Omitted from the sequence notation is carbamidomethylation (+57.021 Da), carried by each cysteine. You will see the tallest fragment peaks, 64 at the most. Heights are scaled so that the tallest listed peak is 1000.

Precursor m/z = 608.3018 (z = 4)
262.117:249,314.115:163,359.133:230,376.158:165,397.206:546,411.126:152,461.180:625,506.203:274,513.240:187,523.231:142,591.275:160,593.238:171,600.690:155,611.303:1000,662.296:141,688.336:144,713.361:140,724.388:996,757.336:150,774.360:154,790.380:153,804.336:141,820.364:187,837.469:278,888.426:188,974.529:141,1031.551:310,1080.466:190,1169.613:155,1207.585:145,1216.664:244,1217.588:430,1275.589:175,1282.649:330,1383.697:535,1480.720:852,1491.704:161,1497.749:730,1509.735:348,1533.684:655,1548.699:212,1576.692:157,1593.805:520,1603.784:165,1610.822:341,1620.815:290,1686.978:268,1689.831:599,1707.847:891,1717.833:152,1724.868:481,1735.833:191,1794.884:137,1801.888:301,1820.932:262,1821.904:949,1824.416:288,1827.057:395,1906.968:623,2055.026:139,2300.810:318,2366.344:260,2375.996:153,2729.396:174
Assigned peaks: y3 at 397.206; y5 at 611.303; y6 at 724.388; y7 at 837.469; y8 at 974.529; y9 at 1031.551; y11 at 1282.649; y12 at 1383.697; y13 at 1497.749; y14 at 1610.822; y15 at 1707.847; y16 at 1820.932; y18 at 2055.026; b2 at 262.117; b3 at 376.158; b4 at 523.231; b7 at 820.364; y13-NH3 at 1480.720; y14-NH3 at 1593.805; y15-H2O at 1689.831; b3-NH3 at 359.133; b4-NH3 at 506.203; b5-NH3 at 593.238; b14-NH3 at 1576.692; b16-H2O at 1801.888
Ranked matches: {"FNNFSLN(-17.03)LNTNHGHILVDYSK": "50%", "FNNFSLNLN(-17.03)TNHGHILVDYSK": "10%", "FNN(-17.03)FSLNLNTNHGHILVDYSK": "5%"}
Observed mass: 2429.178 Da

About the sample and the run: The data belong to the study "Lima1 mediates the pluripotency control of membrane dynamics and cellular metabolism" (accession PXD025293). Organism of origin: Mus musculus. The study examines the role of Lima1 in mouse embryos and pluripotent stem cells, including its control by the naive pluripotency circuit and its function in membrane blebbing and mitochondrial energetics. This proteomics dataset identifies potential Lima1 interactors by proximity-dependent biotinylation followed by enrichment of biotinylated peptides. Sample conditions: treatment: proximity-dependent biotinylation of Lima1 interactors; extract: anti-biotin antibody enrichment of biotinylated peptides. The digestion used trypsin. Instrument used: timsTOF Pro. The peak lists were processed by MaxQuant, which moves fragments of known charge to their 1+ m/z.